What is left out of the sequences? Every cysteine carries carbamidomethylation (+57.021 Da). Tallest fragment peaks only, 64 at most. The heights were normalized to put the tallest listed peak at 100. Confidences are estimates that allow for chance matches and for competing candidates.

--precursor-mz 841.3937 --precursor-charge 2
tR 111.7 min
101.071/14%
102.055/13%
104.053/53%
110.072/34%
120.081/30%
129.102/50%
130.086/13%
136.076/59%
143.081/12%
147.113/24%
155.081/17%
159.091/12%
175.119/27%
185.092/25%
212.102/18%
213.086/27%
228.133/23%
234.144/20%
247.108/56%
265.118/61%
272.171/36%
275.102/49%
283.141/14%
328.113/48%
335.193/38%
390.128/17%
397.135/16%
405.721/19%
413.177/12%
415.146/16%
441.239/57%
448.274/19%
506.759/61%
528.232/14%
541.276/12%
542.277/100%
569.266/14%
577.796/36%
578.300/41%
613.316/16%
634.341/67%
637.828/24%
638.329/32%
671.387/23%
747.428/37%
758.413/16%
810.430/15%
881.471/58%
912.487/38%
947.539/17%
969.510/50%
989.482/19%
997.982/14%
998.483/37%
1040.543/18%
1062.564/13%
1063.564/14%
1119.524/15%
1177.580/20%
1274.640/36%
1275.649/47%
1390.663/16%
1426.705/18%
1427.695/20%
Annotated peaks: y1 (147.11), y2 (234.14), y3 (335.19), y4 (448.27), y6 (634.34), y7 (747.43), y9 (947.54), y10 (1062.56), y11 (1177.58), y12 (1274.64), y12++ (637.83), y1-H2O (129.10), y1-NH3 (130.09), b2-H2O (275.10), b3-H2O (390.13), a1 (102.06), a2 (265.12), internal DPD (328.11), internal PDDS (415.15), internal PDDSL (528.23), imm Y (136.08), y12++ isotope (638.33), y10 isotope (1063.56), y12 isotope (1275.65)
Best match: EYDPDDSLIGEITSK, probability 0.99
Monoisotopic mass: 1680.7730 Da
Precursor error: -0.1 ppm
Bonds covered: 10 of 14
Protein: S-adenosyl-L-methionine-dependent tRNA 4-demethylwyosine synthase TYW1 (Tyw1, Q8BJM7)
Protein's organism: Mus musculus
Observed mass: 1680.773 Da

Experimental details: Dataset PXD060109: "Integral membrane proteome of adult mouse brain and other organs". Biological source: Mus musculus. Conditions of this sample: genotype: wild type; material: intestine; extract: integral membrane fraction (carbonate-extracted); time: adult. Proteolytic enzyme: trypsin.